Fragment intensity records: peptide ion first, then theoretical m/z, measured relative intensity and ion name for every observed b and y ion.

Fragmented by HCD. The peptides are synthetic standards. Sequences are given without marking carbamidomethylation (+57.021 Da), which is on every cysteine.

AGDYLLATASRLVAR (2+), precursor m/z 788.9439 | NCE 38
129.07 5 b(2)
175.12 53 y(1)
244.09 58 b(3)
246.16 7 y(2)
345.22 5 y(3)
386.74 3 y(7)^2
407.16 30 b(4)
437.27 4 y(8)^2
458.31 11 y(4)
472.79 7 y(9)^2
520.24 25 b(5)
529.33 11 y(10)^2
585.87 9 y(11)^2
633.32 7 b(6)
667.40 100 y(12)^2
701.44 3 y(6)
704.36 3 b(7)
724.91 7 y(13)^2
753.43 5 y(14)^2
772.48 4 y(7)
873.53 7 y(8)
944.56 13 y(9)
1057.65 11 y(10)
1119.58 3 b(11)
1170.73 3 y(11)
1232.66 1 b(12)
1331.73 4 b(13)
1402.77 7 b(14)

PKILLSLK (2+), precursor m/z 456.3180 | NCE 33
147.11 48 y(1)
226.15 46 b(2)
260.20 16 y(2)
339.24 23 b(3)
347.23 35 y(3)
383.27 4 b(7)^2
407.79 13 y(7)^2
452.32 6 b(4)
460.31 26 y(4)
565.41 4 b(5)
573.40 44 y(5)
652.44 9 b(6)
686.48 100 y(6)
765.52 3 b(7)
814.58 48 y(7)

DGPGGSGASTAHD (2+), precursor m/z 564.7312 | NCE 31
173.06 2 b(2)
270.11 4 b(3)
271.10 15 y(2)
327.13 7 b(4)
342.14 5 y(3)
384.15 6 b(5)
443.19 4 y(4)
471.18 3 b(6)
478.71 100 y(11)^2
498.21 5 b(12)^2
507.22 11 y(12)^2
530.22 9 y(5)
601.26 5 y(6)
658.28 20 y(7)
745.31 16 y(8)
802.33 20 y(9)
859.35 20 y(10)
956.41 2 y(11)

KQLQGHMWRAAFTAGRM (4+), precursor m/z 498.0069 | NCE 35
150.06 9 y(1)
257.16 3 b(2)
268.14 4 y(5)^2
346.70 6 b(6)^2
363.18 19 y(3)
370.24 4 b(3)
389.21 2 b(9)^3
412.22 2 b(7)^2
434.22 36 y(4)
436.56 5 b(11)^3
478.90 16 y(12)^3
490.76 8 y(9)^2
497.91 5 y(13)^3
519.27 7 b(13)^3
535.27 42 y(5)
540.59 5 y(14)^3
555.32 2 b(5)
578.29 18 y(15)^3
583.80 83 y(10)^2
620.98 7 y(16)^3
649.32 100 y(11)^2
654.34 10 b(11)^2
682.33 15 y(6)
692.38 4 b(6)
717.85 17 y(12)^2
727.88 4 b(12)^2
746.36 48 y(13)^2
753.37 7 y(7)
778.40 2 b(13)^2
810.39 30 y(14)^2
824.41 7 y(8)
866.93 4 y(15)^2

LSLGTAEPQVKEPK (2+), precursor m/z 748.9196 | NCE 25
147.11 2 y(1)
201.12 15 b(2)
244.17 72 y(2)
314.21 2 b(3)
371.23 7 b(4)
373.21 11 y(3)
413.25 1 y(7)^2
472.28 6 b(5)
501.30 17 y(4)
513.28 2 y(9)^2
543.31 7 b(6)
563.81 11 y(10)^2
592.32 46 y(11)^2
600.37 6 y(5)
627.34 2 b(12)^2
648.86 94 y(12)^2
672.36 17 b(7)
675.87 1 b(13)^2
692.38 54 y(13)^2
728.43 2 y(6)
825.48 100 y(7)
897.47 2 b(9)
954.53 36 y(8)
996.54 5 b(10)
1025.56 40 y(9)
1124.63 5 b(11)
1126.61 19 y(10)
1183.63 40 y(11)
1253.67 46 b(12)
1296.72 8 y(12)
1383.75 2 y(13)

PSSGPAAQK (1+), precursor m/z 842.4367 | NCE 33
147.11 10 y(1)
185.09 6 b(2)
272.12 10 b(3)
275.17 28 y(2)
329.15 25 b(4)
346.21 40 y(3)
426.20 17 b(5)
497.24 54 b(6)
514.30 88 y(5)
568.27 100 b(7)
571.32 74 y(6)
658.35 77 y(7)
696.33 60 b(8)
745.38 68 y(8)

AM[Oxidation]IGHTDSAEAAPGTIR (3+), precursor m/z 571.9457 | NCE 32
175.12 6 y(1)
219.08 7 b(2)
272.17 43 y(5)^2
288.20 1 y(2)
307.68 3 y(6)^2
371.66 1 b(7)^2
389.25 2 y(3)
415.18 3 b(8)^2
446.27 15 y(4)
450.70 5 b(9)^2
515.22 20 b(10)^2
543.32 100 y(5)
550.74 5 b(11)^2
614.36 17 y(6)
627.29 1 b(6)
685.40 18 y(7)
742.32 3 b(7)
814.44 6 y(8)
829.35 5 b(8)
900.39 11 b(9)
1029.43 12 b(10)
1100.47 6 b(11)
1171.50 3 b(12)